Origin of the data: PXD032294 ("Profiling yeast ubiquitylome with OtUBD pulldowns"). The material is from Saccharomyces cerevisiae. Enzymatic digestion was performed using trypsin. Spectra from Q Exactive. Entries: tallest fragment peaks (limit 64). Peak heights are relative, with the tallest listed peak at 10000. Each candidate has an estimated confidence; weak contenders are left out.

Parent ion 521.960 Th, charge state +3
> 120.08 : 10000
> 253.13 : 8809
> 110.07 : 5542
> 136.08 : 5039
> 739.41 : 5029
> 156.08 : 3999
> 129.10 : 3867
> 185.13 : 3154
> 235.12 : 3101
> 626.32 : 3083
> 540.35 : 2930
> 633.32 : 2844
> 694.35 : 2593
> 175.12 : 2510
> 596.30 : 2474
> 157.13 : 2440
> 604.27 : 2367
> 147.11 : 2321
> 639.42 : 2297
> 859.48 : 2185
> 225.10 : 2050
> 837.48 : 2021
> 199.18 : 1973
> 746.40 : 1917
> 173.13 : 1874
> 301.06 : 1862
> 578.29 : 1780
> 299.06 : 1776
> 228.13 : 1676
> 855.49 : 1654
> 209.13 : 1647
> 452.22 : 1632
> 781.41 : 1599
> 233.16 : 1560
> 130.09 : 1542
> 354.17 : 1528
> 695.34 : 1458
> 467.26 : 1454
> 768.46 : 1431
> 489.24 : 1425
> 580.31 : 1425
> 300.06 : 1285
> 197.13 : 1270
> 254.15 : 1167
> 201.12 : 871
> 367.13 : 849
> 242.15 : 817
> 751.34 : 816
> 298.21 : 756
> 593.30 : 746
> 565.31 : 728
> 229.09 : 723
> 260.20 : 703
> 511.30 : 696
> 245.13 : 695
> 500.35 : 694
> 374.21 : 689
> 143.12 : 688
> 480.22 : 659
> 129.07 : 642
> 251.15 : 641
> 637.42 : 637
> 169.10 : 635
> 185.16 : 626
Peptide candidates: {"KAGLLGVESIELTPH": "confident"}
Modified residues: none | Formula: C70H118N18O22 | Matched intensity: 40% | Cleavages seen: 9 of 14 | Organism: Saccharomyces cerevisiae | Termini: one end was not made by the enzyme | Residues the ladder does not order: K1-G6
Labelled peaks: 110.07 immonium H, 120.08 b(3)-H2O 2+, 156.08 y(1), 233.16 b(5)-H2O 2+, 235.12 y(2)-H2O, 242.15 internal-AGL, 253.13 y(2), 354.17 y(3), 467.26 y(4), 540.35 b(6), 578.29 y(5)-H2O, 596.30 y(5), 639.42 b(7), 768.46 b(8), 837.48 b(9)-H2O, 855.49 b(9)